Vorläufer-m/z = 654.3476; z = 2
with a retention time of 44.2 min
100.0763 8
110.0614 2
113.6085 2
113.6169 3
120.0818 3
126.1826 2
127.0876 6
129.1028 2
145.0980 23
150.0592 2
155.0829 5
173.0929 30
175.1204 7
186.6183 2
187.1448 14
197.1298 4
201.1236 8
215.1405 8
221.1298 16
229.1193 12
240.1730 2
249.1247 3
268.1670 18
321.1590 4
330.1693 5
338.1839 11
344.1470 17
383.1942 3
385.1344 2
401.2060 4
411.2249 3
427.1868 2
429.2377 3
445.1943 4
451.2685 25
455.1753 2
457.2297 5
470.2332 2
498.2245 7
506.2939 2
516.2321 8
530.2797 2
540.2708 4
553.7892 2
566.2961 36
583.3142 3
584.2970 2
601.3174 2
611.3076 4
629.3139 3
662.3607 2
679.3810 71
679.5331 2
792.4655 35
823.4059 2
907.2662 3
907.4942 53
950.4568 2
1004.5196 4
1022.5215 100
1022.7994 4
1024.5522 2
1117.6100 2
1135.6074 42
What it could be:
- ATLDEVIDIYR: 65%
- ATLEDVIDIYR: 10%
The order of two neighbouring residues is in doubt.
Neutral mass: 1306.681 Da
Ion assignments for the first candidate: y8 1022.5215, y5 679.3810, y7 907.4942, y9 1135.6074, y4 566.2961, b2 173.0929, y3 451.2685, a2 145.0980, b3-H2O 268.1670, internal DEV 344.1470, internal TL-CO 187.1448, internal LD 229.1193, y2 338.1839, internal TL 215.1405, internal LD-CO 201.1236, y1 175.1204, internal TLD 330.1693, internal LDEV 457.2297, b2-H2O 155.0829, b4 401.2060, y8-H2O 1004.5196, internal TL-H2O 197.1298, b6-H2O 611.3076, y2-NH3 321.1590, b6 629.3139, b4-H2O 383.1942, y5-NH3 662.3607

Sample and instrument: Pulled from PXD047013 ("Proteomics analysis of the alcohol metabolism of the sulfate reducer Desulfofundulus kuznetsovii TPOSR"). Taxon: Desulfofundulus sp. TPOSR. Experimental condition: strain: TPOSR (DSM 110707); genome: GCF_011393055.1; material: cells; treatment: methanol (20 mM) as electron donor; time: mid-exponential phase. Peptides were generated by digestion with trypsin. Setup: Orbitrap Exploris 480, HCD.